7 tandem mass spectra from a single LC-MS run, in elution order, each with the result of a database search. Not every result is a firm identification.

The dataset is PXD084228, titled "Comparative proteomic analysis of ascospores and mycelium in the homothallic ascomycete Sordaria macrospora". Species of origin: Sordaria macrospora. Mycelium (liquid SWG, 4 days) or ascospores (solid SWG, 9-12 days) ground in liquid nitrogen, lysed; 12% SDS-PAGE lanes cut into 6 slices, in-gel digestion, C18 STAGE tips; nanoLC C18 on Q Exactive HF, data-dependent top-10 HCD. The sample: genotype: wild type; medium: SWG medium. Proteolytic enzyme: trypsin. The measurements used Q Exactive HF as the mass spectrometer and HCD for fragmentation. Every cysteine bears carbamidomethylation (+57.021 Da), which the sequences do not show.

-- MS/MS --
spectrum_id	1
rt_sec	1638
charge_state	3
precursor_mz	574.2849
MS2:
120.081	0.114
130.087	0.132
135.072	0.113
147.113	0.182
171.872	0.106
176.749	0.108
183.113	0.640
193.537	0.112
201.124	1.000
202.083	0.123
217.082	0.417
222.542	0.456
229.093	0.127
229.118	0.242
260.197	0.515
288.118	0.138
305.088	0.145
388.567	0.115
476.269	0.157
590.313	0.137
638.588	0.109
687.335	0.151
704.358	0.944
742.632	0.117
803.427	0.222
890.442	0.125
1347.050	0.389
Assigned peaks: 147.113 -> y1, 260.197 -> y2, 476.269 -> y4, 590.313 -> y5, 704.358 -> y6, 803.427 -> y7, 229.118 -> b2, 130.087 -> y1-NH3, 687.335 -> y6-NH3, 201.124 -> a2, 202.083 -> int SN, 217.082 -> int SE, 229.093 -> int NN, 288.118 -> int SEA
Putative peptide: EVLSEASNSVNNTDLK via the M+1 peak
Estimated confidence: fairly confident, 95%
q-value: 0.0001

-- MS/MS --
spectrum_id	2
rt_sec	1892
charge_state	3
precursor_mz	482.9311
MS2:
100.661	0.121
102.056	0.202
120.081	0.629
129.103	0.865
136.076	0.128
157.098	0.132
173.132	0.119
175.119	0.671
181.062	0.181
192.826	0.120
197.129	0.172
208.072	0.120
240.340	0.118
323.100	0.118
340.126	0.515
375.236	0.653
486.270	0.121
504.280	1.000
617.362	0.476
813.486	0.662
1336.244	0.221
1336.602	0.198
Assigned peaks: 175.119 -> y1, 375.236 -> y3, 504.280 -> y4, 617.362 -> y5, 813.486 -> y7, 486.270 -> y4-H2O, 340.126 -> b3-H2O, 102.056 -> a1, 197.129 -> int PV, 120.081 -> Imm-F
Putative peptide: ENNFKPVLESIR via the M+1 peak
Estimated confidence: fairly confident, 90%
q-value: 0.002

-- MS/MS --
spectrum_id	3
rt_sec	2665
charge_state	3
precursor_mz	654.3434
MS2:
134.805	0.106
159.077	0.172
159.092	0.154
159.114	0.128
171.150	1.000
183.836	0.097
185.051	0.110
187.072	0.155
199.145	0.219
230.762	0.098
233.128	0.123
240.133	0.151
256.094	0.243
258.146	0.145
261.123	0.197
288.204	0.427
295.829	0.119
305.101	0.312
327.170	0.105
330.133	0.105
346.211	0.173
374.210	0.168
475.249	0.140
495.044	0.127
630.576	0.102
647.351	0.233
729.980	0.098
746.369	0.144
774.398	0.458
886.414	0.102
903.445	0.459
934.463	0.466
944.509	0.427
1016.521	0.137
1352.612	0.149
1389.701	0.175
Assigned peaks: 346.211 -> y3, 475.249 -> y4, 774.398 -> y7, 903.445 -> y8, 1016.521 -> y9, 1389.701 -> y12, 199.145 -> b2, 944.509 -> b8, 258.146 -> y2-NH3, 886.414 -> y8-NH3, 171.150 -> a2, 159.077 -> int EG-CO, 187.072 -> int EG, 233.128 -> int PY-CO, 261.123 -> int PY, 374.210 -> int PYL
Putative peptide: VVDEKPYLIEGLEEAQK via the M+1 peak
Estimated confidence: fairly confident, 90%
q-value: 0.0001

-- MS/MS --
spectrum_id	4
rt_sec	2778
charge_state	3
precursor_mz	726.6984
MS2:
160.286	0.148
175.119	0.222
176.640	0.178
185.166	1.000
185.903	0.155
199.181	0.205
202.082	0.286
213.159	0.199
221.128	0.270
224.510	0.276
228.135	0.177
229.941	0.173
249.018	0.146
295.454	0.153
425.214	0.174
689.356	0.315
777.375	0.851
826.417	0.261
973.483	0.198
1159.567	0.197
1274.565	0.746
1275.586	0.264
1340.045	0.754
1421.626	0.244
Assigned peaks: 175.119 -> y1, 689.356 -> y7, 826.417 -> y8, 973.483 -> y9, 1159.567 -> y11, 1274.565 -> y12, 1421.626 -> y13, 213.159 -> b2, 185.166 -> a2, 202.082 -> int NS, 228.135 -> int VQ
Putative peptide: LVQNSITFN(+0.98)GEFHDVTGAAR via the M+1 peak
Estimated confidence: leaning, 80%
Other candidates: LVQNSITFNGEFHDVTGAAR via the M+2 peak, doubtful, 5%
The 1 Da shift has two readings: isotope or deamidation.

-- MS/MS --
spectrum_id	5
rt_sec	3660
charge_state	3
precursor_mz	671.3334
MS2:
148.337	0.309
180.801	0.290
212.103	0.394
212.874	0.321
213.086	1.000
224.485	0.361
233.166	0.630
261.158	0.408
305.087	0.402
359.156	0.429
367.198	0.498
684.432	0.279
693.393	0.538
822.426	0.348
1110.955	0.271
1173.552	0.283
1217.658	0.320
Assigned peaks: 367.198 -> y3, 693.393 -> y6, 822.426 -> y7, 261.158 -> b2, 233.166 -> a2, 359.156 -> int TEQ
Putative peptide: FLTEQPDPNFENVIGYK via the M+1 peak
Estimated confidence: fairly confident, 85%
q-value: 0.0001

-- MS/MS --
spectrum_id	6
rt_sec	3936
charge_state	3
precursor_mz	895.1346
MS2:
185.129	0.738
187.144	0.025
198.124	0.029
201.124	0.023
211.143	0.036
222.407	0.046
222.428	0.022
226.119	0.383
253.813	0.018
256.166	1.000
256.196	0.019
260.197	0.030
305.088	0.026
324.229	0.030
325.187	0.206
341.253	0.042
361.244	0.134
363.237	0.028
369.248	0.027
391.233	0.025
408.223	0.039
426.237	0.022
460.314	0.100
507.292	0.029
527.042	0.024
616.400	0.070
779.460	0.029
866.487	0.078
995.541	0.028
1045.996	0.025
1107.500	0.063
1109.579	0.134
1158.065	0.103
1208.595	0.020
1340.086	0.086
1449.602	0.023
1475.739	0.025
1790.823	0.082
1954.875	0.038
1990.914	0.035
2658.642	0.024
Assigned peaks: 260.197 -> y2, 361.244 -> y3, 460.314 -> y4, 616.400 -> y6, 779.460 -> y7, 866.487 -> y8, 995.541 -> y9, 1109.579 -> y10, 1790.823 -> y16, 1158.065 -> y21++, 185.129 -> b2, 256.166 -> b3, 369.248 -> b4, 1475.739 -> b14, 341.253 -> a4, 198.124 -> int PQ-CO, 201.124 -> int VT, 211.143 -> int LP, 226.119 -> int PQ, 325.187 -> int PQV
Putative peptide: AIALPQVTVSNETEVNESYGVVTLK with a sodium ion in place of a proton (+21.982 Da) (unlocalised)
Estimated confidence: fairly confident, 90%

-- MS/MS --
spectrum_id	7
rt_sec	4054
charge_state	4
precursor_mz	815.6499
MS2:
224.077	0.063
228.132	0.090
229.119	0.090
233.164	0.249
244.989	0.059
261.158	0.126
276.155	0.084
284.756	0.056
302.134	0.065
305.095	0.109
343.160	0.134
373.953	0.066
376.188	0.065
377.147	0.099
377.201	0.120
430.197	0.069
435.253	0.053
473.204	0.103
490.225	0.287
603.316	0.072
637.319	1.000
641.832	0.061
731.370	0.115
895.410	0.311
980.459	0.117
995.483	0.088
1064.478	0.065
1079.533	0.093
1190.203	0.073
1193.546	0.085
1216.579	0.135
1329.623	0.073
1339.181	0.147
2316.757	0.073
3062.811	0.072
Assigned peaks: 276.155 -> y2, 377.201 -> y3, 637.319 -> y5, 980.459 -> y8, 1079.533 -> y9, 1216.579 -> y10, 228.132 -> b2, 343.160 -> b3, 490.225 -> b4, 603.316 -> b5, 731.370 -> b6, 473.204 -> b4-NH3, 229.119 -> int VE, 233.164 -> int FI-CO, 261.158 -> int FI, 302.134 -> int VSD, 376.188 -> int DFI, 377.147 -> int NDF
Putative peptide: INDFIQVSDVEGLEN(+0.98)GAQLHVVEDPYTEK
Estimated confidence: tentative, 60%
Other candidates: INDFIQVSDVEGLENGAQLHVVEDPYTEK via the M+1 peak, doubtful, 25%
The 1 Da shift has two readings: isotope or deamidation.